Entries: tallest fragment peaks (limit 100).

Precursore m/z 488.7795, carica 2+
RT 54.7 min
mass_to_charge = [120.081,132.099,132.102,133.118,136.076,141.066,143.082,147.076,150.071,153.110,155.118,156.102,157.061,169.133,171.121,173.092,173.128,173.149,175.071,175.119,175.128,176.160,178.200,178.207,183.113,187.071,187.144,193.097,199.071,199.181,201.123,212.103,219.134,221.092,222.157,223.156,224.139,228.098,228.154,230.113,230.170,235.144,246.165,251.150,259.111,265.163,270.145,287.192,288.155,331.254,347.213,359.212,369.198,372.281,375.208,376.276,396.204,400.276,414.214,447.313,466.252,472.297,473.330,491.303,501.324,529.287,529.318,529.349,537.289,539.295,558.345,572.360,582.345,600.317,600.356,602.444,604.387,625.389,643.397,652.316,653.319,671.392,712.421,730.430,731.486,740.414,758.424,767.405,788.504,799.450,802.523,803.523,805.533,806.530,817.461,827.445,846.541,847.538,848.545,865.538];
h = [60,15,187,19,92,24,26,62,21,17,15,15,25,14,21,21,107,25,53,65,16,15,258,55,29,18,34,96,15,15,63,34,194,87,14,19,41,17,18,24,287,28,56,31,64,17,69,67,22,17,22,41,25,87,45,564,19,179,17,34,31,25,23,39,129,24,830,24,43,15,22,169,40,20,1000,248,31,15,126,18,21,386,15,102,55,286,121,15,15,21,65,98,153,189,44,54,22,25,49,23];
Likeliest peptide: (+229.16)-GLEAASSL
How sure: 99%
Molecular formula: C39[13C]4H74N9[15N]O15; Error: +0.5 ppm; Matched intensity: 55%; Bond coverage: 7 of 7; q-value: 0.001; Protein: Ribonuclease H2 subunit A (Rnaseh2a, Q9CWY8); Protein positions: 294-301; Taxon: Mus musculus; Precursor neutral mass: 975.544 Da
Fragment matches:
132.102 y1
143.082 int AA
147.076 int SS-28
157.061 int SS-18
175.071 int SS
201.123 y2-18
212.103 int AAS-18
219.134 y2
230.113 int AAS
230.170 whole tag
287.192 b1
288.155 y3-18
372.281 a2
400.276 b2
501.324 a3
529.318 b3
572.360 a4
582.345 b4-18
600.356 b4
643.397 a5
671.392 b5
730.430 a6
740.414 b6-18
758.424 b6
827.445 b7-18

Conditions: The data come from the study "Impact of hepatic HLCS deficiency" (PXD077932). In terms of species, the sample is from Mus musculus. Conditions of this sample: run type: fraction series; material: liver; genotype: Hlcs floxed; time: 24 h fasted; tmt mix: eGFP-injected control and iCre-injected Hlcs liver knockout; fraction: 19. The proteins had been digested by trypsin. MS2 spectra: HCD, acquired on Orbitrap Fusion Lumos.